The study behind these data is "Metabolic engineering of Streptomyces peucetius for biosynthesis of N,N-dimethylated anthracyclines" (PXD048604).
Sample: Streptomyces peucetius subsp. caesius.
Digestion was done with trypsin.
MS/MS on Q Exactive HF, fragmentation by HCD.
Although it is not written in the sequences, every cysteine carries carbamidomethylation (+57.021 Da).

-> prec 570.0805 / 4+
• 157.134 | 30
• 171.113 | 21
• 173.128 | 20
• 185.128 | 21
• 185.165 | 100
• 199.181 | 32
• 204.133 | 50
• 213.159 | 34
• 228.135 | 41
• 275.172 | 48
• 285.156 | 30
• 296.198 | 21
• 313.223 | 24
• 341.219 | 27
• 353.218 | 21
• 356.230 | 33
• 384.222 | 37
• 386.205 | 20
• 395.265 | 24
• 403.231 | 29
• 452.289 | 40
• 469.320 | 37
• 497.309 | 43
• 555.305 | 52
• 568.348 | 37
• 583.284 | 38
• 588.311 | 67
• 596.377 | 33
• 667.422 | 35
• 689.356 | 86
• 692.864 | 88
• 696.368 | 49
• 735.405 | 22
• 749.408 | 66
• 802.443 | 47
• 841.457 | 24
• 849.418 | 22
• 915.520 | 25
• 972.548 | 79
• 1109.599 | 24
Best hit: VLGGLGVAIISTSHGLLTGQQAGK, near certain, 99%
PTMs: none
Chemical formula: C100H173N29O31
Monoisotopic mass: 2276.2852 Da
Cleavages seen: 15 of 23
Neutral mass: 2276.293 Da
Residues the ladder does not order: V1-L2, G3-G6, S11-S13, G19-Q20, G23-K24
Identified fragments: 157.134 -> int(AI-28), 171.113 -> int(LG), 185.128 -> int(AI), 185.165 -> a2, 204.133 -> y2, 213.159 -> b2, 228.135 -> int(LGG), 275.172 -> y3, 285.156 -> int(GGLG), 341.219 -> int(LGGL), 386.205 -> y4-17, 403.231 -> y4, 497.309 -> b6, 555.305 -> y11^2, 588.311 -> y6, 596.377 -> b7, 667.422 -> b8, 689.356 -> y7, 692.864 -> y14^2, 749.408 -> y15^2, 802.443 -> y8, 841.457 -> y17^2, 915.520 -> y9, 972.548 -> y10, 1109.599 -> y11